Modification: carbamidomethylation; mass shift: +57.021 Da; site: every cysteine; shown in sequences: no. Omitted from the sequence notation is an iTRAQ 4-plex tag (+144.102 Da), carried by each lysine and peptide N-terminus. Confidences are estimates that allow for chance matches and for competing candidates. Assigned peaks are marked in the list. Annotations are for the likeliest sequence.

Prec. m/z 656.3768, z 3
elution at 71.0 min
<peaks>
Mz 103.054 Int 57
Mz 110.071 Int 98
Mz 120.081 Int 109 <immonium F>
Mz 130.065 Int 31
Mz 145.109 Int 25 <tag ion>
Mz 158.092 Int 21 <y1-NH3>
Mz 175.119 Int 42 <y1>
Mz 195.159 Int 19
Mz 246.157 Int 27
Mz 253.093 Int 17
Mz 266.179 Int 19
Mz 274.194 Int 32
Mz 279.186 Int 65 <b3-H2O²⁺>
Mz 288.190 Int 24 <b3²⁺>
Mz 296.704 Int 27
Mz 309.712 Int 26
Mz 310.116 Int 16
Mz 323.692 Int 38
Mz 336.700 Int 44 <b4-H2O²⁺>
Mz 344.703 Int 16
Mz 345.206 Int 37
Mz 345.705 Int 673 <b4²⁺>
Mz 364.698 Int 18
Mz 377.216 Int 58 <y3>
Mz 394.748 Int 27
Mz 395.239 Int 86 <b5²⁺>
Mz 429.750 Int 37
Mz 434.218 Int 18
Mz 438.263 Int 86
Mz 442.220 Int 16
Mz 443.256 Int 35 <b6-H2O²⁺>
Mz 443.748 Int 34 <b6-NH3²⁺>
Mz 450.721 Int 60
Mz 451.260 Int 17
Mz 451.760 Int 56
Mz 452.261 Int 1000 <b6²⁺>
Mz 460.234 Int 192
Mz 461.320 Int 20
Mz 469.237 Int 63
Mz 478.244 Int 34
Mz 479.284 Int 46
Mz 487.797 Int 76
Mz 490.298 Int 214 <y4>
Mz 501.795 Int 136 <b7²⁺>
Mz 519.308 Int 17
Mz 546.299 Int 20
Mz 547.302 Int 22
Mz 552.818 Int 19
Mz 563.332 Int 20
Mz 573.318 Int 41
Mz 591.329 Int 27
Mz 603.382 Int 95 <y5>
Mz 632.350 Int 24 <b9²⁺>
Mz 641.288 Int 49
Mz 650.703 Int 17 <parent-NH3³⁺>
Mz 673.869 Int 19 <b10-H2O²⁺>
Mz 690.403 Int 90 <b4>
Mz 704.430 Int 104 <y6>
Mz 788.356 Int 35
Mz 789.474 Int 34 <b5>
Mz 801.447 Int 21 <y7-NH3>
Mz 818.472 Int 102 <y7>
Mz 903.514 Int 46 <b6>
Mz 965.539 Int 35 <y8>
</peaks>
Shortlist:
* KGTDVNVFNTILTTR	0.99
Precursor mass error: -0.3 ppm
Explained intensity: 68%
Species: Homo sapiens
Measured neutral mass: 1966.109 Da
Order not fixed by the main ion series: K1-T3

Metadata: Species: Homo sapiens. Protein cleavage by trypsin. Mass spectrometer LTQ Orbitrap, fragmentation HCD.